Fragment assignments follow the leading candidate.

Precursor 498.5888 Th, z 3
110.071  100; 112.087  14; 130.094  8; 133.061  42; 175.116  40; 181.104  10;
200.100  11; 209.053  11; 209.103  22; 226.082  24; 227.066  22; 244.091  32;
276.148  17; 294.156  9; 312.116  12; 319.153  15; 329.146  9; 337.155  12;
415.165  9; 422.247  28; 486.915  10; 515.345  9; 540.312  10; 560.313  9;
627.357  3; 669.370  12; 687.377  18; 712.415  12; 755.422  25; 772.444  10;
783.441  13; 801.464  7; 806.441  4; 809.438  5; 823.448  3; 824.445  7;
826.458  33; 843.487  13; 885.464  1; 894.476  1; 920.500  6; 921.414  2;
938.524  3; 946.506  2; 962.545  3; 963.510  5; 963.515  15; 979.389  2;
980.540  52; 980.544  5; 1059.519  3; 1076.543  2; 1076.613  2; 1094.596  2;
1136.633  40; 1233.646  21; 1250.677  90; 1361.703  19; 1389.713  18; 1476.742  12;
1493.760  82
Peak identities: [(175.116, "y1"), (515.345, "y4"), (772.444, "y6"), (843.487, "y7"), (422.247, "y7^2"), (980.540, "y8"), (540.312, "y9^2"), (1136.633, "y10"), (1250.677, "y11"), (244.091, "b2"), (415.165, "b4"), (627.357, "y5-NH3"), (755.422, "y6-NH3"), (826.458, "y7-NH3"), (962.545, "y8-H2O"), (963.510, "y8-NH3"), (560.313, "y10-NH3^2"), (1233.646, "y11-NH3"), (1361.703, "y12-NH3"), (226.082, "b2-H2O"), (227.066, "b2-NH3"), (1493.760, "p"), (209.103, "internal-HA"), (294.156, "internal-GVH"), (329.146, "internal-AQE"), (110.071, "imm H"), (112.087, "imm R-NH3")]
First choice: DQNGVHAQEALRR
How sure: 0.99
Modified residues: none | Error: -3.3 ppm | Bonds covered: 8 of 12 | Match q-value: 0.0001 | Observed mass: 1492.745 Da | Order not shown by the fragments: D1-Q2, Q8-E9, A10-R12

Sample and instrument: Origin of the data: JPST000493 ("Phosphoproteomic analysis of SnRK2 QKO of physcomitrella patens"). The study looks for phosphoproteins that act downstream of SnRK2 protein kinases in abscisic acid (ABA) signalling in the moss Physcomitrella patens. Phosphoproteomes of a SnRK2 quadruple knockout mutant were measured by label-free LC-MS/MS, presumably alongside wild type. Experimental condition: organism: Physcomitrella patens. Digestion protease: trypsin. Mass spectrometer used: TripleTOF 5600.